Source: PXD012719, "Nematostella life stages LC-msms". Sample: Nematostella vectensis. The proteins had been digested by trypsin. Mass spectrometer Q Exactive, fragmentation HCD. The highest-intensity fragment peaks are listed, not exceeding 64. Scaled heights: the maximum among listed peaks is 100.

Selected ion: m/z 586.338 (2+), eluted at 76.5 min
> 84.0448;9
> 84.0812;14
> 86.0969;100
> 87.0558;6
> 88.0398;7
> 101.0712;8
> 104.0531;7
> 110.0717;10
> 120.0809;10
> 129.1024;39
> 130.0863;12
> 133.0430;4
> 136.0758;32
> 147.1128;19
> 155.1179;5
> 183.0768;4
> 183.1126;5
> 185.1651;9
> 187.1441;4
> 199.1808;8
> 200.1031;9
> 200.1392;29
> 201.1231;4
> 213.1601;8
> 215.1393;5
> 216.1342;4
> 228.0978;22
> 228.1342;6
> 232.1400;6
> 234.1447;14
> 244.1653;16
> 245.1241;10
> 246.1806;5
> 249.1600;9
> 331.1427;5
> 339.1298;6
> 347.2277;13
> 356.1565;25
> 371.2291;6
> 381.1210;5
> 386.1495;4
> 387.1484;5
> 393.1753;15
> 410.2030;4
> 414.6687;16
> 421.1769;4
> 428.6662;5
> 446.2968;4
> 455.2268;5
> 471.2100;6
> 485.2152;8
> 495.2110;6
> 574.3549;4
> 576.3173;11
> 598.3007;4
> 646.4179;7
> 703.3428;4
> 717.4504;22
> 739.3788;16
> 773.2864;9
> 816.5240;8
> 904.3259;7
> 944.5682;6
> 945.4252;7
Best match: (+26)-SNQVASLVISK - moderate
Identified fragments: 84.04 immonium Q-NH3; 84.08 immonium K-NH3; 86.10 immonium L/I; 87.06 immonium N; 101.07 immonium Q; 129.10 y1-H2O; 130.09 y1-NH3; 147.11 y1; 200.10 a2; 216.13 y2-H2O; 228.10 b2; 234.14 y2; 339.13 b3-NH3; 347.23 y3; 356.16 b3; 371.23 int(VASL); 446.30 y4; 455.23 b4; 646.42 y6; 717.45 y7; 816.52 y8